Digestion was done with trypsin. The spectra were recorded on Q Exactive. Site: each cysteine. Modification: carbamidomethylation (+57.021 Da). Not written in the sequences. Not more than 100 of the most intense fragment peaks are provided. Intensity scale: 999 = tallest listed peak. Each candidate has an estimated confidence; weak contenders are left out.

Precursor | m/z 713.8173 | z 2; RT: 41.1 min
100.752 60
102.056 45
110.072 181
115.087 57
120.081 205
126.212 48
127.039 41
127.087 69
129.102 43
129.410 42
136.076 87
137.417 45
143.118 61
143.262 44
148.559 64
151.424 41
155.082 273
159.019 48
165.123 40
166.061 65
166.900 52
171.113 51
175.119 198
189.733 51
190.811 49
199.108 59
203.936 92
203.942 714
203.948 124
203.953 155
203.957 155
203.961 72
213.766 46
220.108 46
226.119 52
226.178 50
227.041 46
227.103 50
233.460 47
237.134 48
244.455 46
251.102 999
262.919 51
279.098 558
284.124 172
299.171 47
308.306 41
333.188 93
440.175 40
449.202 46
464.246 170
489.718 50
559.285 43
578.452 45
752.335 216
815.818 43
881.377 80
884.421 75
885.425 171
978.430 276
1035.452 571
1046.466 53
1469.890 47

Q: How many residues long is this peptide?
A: Peptide length = 12 residues.

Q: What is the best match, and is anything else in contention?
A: DYLGPECQSTTR (99%)

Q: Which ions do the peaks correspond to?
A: 251.102 -> a_2; 1035.452 -> y_9; 279.098 -> b_2; 978.430 -> y_8; 155.082 -> internal-GP; 752.335 -> y_6; 175.119 -> y_1; 284.124 -> internal-GPE; 464.246 -> y_4; 136.076 -> Y immonium; 881.377 -> y_7; 127.087 -> internal-GP-CO; 143.118 -> internal-LG-CO; 199.108 -> internal-PE-CO; 171.113 -> internal-LG; 489.718 -> y_8²⁺; 227.103 -> internal-PE; 449.202 -> b_4; 102.056 -> E immonium

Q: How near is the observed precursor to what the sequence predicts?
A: The computed m/z is 713.8170; the error is therefore +0.4 ppm.

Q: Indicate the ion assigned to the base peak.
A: The annotation at m/z 251.102 is a_2, which stands for the first 2 residues (DY), charge 1+, minus CO.

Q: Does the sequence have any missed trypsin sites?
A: Missed cleavages: none.

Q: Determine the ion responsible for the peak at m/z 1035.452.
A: The annotation at m/z 1035.452 is y_9, which stands for the last 9 residues (GPECQSTTR), charge 1+.